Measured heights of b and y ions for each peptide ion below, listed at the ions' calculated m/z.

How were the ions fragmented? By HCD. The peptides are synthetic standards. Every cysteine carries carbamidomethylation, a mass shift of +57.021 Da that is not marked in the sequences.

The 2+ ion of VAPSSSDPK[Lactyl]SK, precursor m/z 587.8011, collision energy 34
147.113,0.04 y1
171.113,0.10 b2
234.145,0.05 y2
268.166,0.01 b3
434.261,0.02 y3
502.748,1.00 y9^2+
531.314,0.54 y4
538.267,0.06 y10^2+
646.341,0.05 y5
733.373,0.09 y6
820.405,0.35 y7
907.437,0.50 y8
1004.490,0.24 y9
1075.527,0.02 y10

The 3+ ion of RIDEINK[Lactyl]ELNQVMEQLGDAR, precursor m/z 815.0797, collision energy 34
175.119,0.56 y1
246.156,0.36 y2
385.219,0.09 b3
418.204,0.11 y4
471.256,0.15 b7^2+
514.262,0.31 b4
535.777,0.12 b8^2+
627.346,0.13 b5
659.347,0.08 y6
713.370,0.12 b11^2+
741.389,0.15 b6
788.390,0.18 y7
919.430,0.57 y8
941.505,0.24 b7
965.489,0.31 y16^2+
1018.499,0.36 y9
1070.548,1.00 b8
1183.632,0.13 b9
1260.600,0.11 y11
1297.675,0.10 b10
1784.885,0.33 b14

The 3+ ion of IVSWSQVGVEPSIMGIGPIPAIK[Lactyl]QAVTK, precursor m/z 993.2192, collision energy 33
147.113,0.04 y1
213.160,0.06 b2
248.160,0.10 y2
300.192,0.04 b3
347.229,0.03 y3
418.266,0.07 y4
430.266,0.01 y7^2+
486.271,0.02 b4
514.311,0.55 y9^2+
546.325,0.09 y5
570.853,0.01 y10^2+
573.303,0.02 b5
619.379,0.01 y11^2+
647.890,0.01 y12^2+
701.362,0.06 b6
746.441,0.16 y6
800.430,0.13 b7
857.452,0.07 b8
859.525,0.09 y7
930.562,0.07 y8
956.520,0.11 b9
1027.615,1.00 y9
1085.563,0.12 b10
1140.699,0.02 y10
1237.751,0.46 y11
1269.647,0.05 b12
1294.773,0.44 y12
1382.731,0.01 b13
1407.857,0.02 y13
1464.878,0.10 y14
1570.793,0.02 b15
1595.919,0.03 y15

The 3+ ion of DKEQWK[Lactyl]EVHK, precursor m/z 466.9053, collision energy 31
142.589,0.02 y2^2+
147.113,0.64 y1
192.124,0.04 y3^2+
244.129,0.23 b2
256.645,0.05 y4^2+
284.172,0.75 y2
344.158,0.06 b5^2+
356.703,0.23 y5^2+
373.172,0.20 b3
383.240,0.43 y3
444.217,0.15 b6^2+
449.743,0.26 y6^2+
501.230,0.28 b4
508.738,0.01 b7^2+
512.283,1.00 y4
513.772,0.03 y7^2+
558.272,0.03 b8^2+
578.293,0.18 y8^2+
626.801,0.04 b9^2+
642.341,0.05 y9^2+
687.310,0.23 b5
712.399,0.61 y5
887.426,0.03 b6
898.478,0.20 y6
1016.468,0.03 b7
1026.537,0.01 y7
1115.537,0.02 b8
1155.579,0.01 y8